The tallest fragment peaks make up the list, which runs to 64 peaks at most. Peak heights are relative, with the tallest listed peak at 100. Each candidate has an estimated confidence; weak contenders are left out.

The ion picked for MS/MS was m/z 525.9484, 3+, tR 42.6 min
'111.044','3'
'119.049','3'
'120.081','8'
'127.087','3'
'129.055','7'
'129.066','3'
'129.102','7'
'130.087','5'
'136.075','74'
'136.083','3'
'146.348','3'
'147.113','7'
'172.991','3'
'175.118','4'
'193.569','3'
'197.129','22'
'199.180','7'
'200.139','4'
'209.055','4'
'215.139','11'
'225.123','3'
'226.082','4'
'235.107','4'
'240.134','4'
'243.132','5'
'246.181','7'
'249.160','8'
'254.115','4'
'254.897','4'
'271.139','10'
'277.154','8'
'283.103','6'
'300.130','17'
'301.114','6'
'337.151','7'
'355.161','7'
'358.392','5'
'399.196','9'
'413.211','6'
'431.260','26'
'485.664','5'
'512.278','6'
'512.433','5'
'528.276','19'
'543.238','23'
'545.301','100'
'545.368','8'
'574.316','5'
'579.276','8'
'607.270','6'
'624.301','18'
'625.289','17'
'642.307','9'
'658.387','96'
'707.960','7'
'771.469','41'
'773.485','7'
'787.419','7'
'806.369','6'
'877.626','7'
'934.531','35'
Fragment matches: 129.10 y1-H2O, 130.09 y1-NH3, 136.08 imm. Y, 147.11 y1, 215.14 a2, 225.12 b2-H2O, 243.13 b2, 246.18 y2, 249.16 YL-CO internal, 271.14 NGV internal, 277.15 YL internal, 283.10 ENG-H2O internal, 300.13 NGQ internal, 301.11 ENG internal, 399.20 NGQV internal, 413.21 INGQ internal, 431.26 y4, 528.28 y5-NH3, 543.24 b5, 545.30 y5, 624.30 b6-H2O, 642.31 b6, 658.39 y6, 771.47 y7, 934.53 y8
Sequence: EIENGVYLINGQVK 0.99
Modifications: none | Calculated monoisotopic mass: 1574.8304 Da | Precursor mass error: -4.5 ppm | Share of listed intensity explained: 72% | Backbone bonds with an ion: 9 of 13 | From protein: Protein odr-4 homolog (ODR4, Q5SWX8) | Position in protein: 214-227

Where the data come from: Sample source (organism): Homo sapiens. The digest was prepared with trypsin. Fragmented using HCD.